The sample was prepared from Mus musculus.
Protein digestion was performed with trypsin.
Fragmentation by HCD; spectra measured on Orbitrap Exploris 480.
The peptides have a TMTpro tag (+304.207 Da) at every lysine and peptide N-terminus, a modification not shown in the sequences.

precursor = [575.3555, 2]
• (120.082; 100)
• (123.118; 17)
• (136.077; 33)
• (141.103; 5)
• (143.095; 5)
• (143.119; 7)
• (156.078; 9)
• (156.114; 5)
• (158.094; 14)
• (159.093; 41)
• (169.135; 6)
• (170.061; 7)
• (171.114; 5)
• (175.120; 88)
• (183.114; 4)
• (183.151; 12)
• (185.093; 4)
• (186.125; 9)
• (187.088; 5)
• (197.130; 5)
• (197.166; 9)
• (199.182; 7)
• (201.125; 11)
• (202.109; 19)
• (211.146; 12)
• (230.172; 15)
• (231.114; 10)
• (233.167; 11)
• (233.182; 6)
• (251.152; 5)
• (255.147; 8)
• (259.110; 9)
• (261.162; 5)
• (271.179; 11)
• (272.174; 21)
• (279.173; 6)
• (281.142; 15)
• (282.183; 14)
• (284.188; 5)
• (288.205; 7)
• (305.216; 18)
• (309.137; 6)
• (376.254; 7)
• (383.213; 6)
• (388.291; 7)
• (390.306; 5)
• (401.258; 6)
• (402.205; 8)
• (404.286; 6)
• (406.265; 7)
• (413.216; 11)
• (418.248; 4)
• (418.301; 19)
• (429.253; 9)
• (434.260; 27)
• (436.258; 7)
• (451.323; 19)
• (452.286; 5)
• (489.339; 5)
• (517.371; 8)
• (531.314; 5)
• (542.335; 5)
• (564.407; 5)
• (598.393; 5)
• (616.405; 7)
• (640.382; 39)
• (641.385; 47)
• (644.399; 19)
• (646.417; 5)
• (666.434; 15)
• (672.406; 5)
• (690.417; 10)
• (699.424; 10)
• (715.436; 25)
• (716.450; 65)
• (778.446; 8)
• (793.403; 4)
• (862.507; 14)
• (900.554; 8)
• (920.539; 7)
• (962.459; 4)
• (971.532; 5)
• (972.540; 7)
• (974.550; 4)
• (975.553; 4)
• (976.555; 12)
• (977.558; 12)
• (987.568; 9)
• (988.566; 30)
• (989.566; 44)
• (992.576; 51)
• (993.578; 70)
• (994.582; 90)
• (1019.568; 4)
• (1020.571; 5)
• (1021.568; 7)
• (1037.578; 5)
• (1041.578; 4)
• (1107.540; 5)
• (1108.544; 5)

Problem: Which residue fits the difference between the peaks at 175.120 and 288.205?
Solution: Here the gap is 113.085, a match for leucine or isoleucine (L/I) with its residue mass of 113.084.

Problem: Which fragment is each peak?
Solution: [(175.120, "y_1"), (288.205, "y_2"), (716.450, "y_6"), (434.260, "b_1"), (531.314, "b_2"), (644.399, "b_3"), (715.436, "b_4"), (862.507, "b_5"), (158.094, "y_1-NH3"), (271.179, "y_2-NH3"), (418.248, "y_3-NH3"), (699.424, "y_6-NH3"), (406.265, "a_1"), (616.405, "a_3"), (282.183, "internal PLA"), (429.253, "internal PLAF"), (542.335, "internal PLAFL"), (120.082, "imm(F)"), (305.216, "intact tag")]

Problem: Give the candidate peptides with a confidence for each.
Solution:
* EPLAFLR (secure)

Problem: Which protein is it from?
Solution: Isoform 2 of Synaptoporin (Synpr, Q8BGN8-2), residues 18 to 24.